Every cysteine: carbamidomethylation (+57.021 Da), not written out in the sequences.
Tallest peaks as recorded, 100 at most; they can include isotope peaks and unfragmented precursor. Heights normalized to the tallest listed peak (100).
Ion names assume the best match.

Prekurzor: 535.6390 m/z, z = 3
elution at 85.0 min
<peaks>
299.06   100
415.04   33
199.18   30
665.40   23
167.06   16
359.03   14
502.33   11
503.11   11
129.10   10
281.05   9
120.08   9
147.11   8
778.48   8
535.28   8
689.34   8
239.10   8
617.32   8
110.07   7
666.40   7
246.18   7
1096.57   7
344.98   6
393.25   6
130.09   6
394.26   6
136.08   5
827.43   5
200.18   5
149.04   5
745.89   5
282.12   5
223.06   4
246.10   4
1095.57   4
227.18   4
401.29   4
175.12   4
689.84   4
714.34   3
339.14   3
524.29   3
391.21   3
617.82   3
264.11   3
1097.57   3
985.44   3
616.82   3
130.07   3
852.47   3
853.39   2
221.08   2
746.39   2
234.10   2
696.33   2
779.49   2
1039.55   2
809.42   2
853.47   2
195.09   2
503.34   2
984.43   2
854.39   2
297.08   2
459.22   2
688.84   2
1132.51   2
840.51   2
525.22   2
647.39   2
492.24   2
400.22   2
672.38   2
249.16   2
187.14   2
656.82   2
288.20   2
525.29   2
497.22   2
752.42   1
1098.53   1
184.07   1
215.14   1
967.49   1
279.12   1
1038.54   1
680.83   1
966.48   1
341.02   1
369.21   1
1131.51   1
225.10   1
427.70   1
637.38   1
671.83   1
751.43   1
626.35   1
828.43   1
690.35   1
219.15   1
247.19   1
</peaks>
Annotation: 175.12 -> y1 +R, 288.20 -> y2 +L, 401.29 -> y3 +I, 502.33 -> y4 +T, 665.40 -> y5 +Y, 778.48 -> y6 +I, 459.22 -> b4, 714.34 -> b7 +PGT, 827.43 -> b8 +L, 647.39 -> y5-18, 184.07 -> b2-18, 696.33 -> b7-18, 809.42 -> b8-18, 136.08 -> imm Y, 503.34 -> y4 isotope, 666.40 -> y5 isotope, 779.49 -> y6 isotope, 828.43 -> b8 isotope
Leading candidate: SNKEPGTLIYTILR
Certainty: 99%
Mass error: +1.1 ppm
Matched intensity: 16%
Backbone bonds with an ion: 8 of 13
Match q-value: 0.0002
From protein: Dimeric alpha-beta barrel (A0A0F7SMF1)
Taxon: Phaffia rhodozyma
Precursor neutral mass: 1603.895 Da
Residues whose order the peaks leave open: S1-E4, P5-T7

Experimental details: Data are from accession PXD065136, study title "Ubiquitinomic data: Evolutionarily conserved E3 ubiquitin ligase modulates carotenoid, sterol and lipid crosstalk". The sample was prepared from Phaffia rhodozyma. Digestion was done with trypsin. Which instrument and fragmentation? Q Exactive HF-X and HCD.